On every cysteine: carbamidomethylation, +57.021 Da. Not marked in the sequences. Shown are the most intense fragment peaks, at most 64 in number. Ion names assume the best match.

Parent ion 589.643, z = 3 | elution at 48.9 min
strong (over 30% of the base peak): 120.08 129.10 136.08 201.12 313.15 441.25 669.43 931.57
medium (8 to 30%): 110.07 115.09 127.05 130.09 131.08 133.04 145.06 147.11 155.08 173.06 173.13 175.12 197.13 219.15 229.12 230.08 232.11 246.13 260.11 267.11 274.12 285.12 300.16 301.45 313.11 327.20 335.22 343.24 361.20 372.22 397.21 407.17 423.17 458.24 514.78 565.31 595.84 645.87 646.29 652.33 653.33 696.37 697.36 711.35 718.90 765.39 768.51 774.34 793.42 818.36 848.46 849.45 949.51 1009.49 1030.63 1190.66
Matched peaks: 147.11 y1 | 343.24 y3 | 669.43 y6 | 335.22 y6++ | 768.51 y7 | 931.57 y8 | 1030.63 y9 | 1190.66 y10 | 595.84 y10++ | 718.90 y12++ | 173.06 b2 | 230.08 b3 | 129.10 y1-H2O | 130.09 y1-NH3 | 313.11 b4-H2O | 818.36 b8-H2O | 145.06 a2 | 327.20 internal PTK | 407.17 internal FVC | 423.17 internal CVY | 120.08 imm(F) | 133.04 imm(C(cam)) | 136.08 imm(Y)
Interpretation: GDGTFVCVYVPTKPVK
Est. probability: 0.99
PTMs: only the fixed ones; Molecular formula: C81H127N19O23S; Theoretical neutral mass: 1765.9073 Da; Explained intensity: 50%; Species: Danio rerio; Observed mass: 1765.907 Da; Order taken from the database: G1-D2, F5-V6, P11-K13, P14-V15

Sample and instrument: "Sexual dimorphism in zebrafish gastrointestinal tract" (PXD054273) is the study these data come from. The sample was obtained from Danio rerio. Sample conditions: material: gastrointestinal tract. Digestion of the proteins employed trypsin. Data were collected with HCD fragmentation on Q Exactive HF.